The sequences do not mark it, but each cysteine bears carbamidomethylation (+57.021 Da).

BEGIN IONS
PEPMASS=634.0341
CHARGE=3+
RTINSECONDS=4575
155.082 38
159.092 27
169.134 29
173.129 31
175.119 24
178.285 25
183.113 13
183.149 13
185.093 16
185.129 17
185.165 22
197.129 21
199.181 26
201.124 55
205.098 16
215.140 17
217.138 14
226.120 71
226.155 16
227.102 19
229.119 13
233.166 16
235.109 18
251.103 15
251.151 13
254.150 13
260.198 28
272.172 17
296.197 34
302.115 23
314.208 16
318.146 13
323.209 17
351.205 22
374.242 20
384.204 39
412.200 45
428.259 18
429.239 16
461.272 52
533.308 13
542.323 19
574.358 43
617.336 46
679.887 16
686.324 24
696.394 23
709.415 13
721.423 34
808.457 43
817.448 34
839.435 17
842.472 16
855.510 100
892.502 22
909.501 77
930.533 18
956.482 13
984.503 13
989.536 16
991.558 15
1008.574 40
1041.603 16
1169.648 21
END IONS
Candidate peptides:
#1 ISLVEPGPVVTSFISNLK (0.99)
Modifications: none
Chemical formula: C88H146N20O26
Monoisotopic mass: 1899.0717 Da
Explained intensity: 36%
Order taken from the database: I1-S2, V4-E5, P6-G7, P8-V9, L17-K18
Peak annotations: 173.13 = a2, 183.11 = b2-H2O, 201.12 = b2, 254.15 = int. GPV, 260.20 = y2, 296.20 = b3-H2O, 314.21 = b3, 351.21 = int. PGPV, 374.24 = y3, 461.27 = y4, 542.32 = b5, 574.36 = y5, 679.89 = y13++, 696.39 = b7, 721.42 = y6, 808.46 = y7, 909.50 = y8, 991.56 = y9-NH3, 1008.57 = y9

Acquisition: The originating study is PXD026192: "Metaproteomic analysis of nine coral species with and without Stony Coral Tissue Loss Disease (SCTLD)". Enzymatic digestion was performed using trypsin. Source instrument: Orbitrap Fusion Lumos.